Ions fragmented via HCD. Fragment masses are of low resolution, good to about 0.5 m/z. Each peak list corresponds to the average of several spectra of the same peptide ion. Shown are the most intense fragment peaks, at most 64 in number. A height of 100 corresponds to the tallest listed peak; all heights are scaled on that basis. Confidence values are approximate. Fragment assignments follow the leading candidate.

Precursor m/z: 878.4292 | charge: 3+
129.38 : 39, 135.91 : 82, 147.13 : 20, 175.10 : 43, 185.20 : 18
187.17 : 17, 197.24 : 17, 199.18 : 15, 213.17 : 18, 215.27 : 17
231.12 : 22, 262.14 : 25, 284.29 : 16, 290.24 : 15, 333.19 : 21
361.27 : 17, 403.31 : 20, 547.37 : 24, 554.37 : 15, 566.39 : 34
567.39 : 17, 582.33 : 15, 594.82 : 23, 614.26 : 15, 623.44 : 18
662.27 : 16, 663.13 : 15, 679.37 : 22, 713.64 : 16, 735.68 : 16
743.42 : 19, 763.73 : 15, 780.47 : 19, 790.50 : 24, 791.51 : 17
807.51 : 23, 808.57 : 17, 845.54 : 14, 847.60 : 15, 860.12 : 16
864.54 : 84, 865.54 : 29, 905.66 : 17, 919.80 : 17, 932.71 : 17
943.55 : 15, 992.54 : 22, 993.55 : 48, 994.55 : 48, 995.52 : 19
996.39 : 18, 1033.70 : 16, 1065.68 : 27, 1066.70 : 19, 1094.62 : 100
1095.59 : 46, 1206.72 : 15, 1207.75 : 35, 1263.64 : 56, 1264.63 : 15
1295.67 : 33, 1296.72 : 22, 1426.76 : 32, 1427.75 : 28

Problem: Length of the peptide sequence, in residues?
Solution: Peptide length = 23 residues.

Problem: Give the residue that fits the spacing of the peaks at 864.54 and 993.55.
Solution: Measured gap 129.01 versus residue mass 129.04: a match to glutamate (E).

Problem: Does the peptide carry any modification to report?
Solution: No reportable modification.

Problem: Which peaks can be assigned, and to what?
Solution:
- y1, 175.10
- y2, 290.24
- y3, 403.31
- y4, 566.39
- y6, 807.51
- y7, 864.54
- y8, 993.55
- y9, 1094.62
- y10, 1207.75
- b2, 231.12
- b5, 582.33
- b7, 780.47
- b9, 992.54
- b11, 1206.72
- b12, 1263.64
- b13, 1426.76
- y6-NH3, 790.50
- b2-H2O, 213.17
- b11-H2O²⁺, 594.82
- b12-H2O²⁺, 623.44
- a5, 554.37
- b6 or y5, 679.37
- y4 13C, 567.39
- y7 13C, 865.54
- y9 13C, 1095.59
- b12 13C, 1264.63

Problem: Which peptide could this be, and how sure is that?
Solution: DDITHPTPDLTGYITEGQIYIDR
Chance of being right: 0.99

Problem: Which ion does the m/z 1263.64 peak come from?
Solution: At m/z 1263.64: b12, corresponding to the first 12 residues (DDITHPTPDLTG), charge 1+.

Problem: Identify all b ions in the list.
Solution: b2, b5, b7, b9, b11, b12 and b13.